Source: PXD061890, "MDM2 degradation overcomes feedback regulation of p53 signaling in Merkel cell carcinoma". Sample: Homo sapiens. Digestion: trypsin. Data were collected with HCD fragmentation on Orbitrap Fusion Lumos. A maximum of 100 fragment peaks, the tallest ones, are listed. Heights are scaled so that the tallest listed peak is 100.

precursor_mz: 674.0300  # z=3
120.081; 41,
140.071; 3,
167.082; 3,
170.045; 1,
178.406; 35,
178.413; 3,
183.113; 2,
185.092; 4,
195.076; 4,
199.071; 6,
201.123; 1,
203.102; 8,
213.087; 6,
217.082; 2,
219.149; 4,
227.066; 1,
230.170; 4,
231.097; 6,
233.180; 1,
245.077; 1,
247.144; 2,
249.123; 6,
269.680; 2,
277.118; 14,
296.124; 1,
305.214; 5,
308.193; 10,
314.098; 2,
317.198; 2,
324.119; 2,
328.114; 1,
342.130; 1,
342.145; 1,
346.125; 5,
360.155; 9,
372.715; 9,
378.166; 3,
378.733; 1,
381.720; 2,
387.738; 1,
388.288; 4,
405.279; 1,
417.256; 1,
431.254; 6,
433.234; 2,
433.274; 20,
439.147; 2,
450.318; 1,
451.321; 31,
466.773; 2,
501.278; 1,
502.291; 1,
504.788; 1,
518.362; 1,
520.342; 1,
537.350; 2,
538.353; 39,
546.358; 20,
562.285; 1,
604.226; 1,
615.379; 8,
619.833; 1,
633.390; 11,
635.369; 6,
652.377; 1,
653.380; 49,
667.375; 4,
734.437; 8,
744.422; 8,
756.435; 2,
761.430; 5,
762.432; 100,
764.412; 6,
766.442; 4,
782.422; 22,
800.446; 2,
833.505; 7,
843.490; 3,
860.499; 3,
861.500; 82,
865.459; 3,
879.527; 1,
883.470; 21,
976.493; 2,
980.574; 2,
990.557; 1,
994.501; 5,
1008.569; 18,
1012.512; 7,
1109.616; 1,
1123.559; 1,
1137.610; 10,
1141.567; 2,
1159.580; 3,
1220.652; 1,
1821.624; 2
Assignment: [+304.2071]-QLSEVFETEDSK[+304.2071]
Match confidence: 99%
Elemental formula: C76[13C]14H144N16[15N]4O31 | Theoretical neutral mass: 2019.0657 Da | Bond coverage: 11 of 11 | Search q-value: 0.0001 | From protein: Cell division cycle-associated protein 3 (CDCA3, Q99618) | Neutral mass: 2019.068 Da
Labelled peaks: {"120.081": "immonium F", "183.113": "internal-LS-18", "199.071": "internal-SE-18", "201.123": "internal-LS", "203.102": "internal-ET-28", "213.087": "internal-ET-18", "217.082": "internal-SE", "219.149": "internal-VF-28", "227.066": "internal-ED-18", "231.097": "internal-ET", "245.077": "internal-ED", "247.144": "internal-VF", "249.123": "internal-FE-28", "269.680": "y2^2", "277.118": "internal-FE", "305.214": "intact tag", "328.114": "internal-TED-18", "346.125": "internal-TED", "360.155": "internal-FET-18", "378.166": "internal-FET", "405.279": "a1", "433.234": "y5-18^2", "433.274": "b1", "451.321": "y1", "518.362": "a2", "520.342": "y2-18", "538.353": "y2", "546.358": "b2", "615.379": "b3-18", "633.390": "b3", "635.369": "y3-18", "653.380": "y3", "734.437": "a4", "744.422": "b4-18", "762.432": "b4", "764.412": "y4-18", "782.422": "y4", "833.505": "a5", "843.490": "b5-18", "861.500": "b5", "865.459": "y5-18", "883.470": "y5", "980.574": "a6", "990.557": "b6-18", "994.501": "y6-18", "1008.569": "b6", "1012.512": "y6", "1109.616": "a7", "1137.610": "b7", "1141.567": "y7-18", "1159.580": "y7", "1220.652": "b8-18"}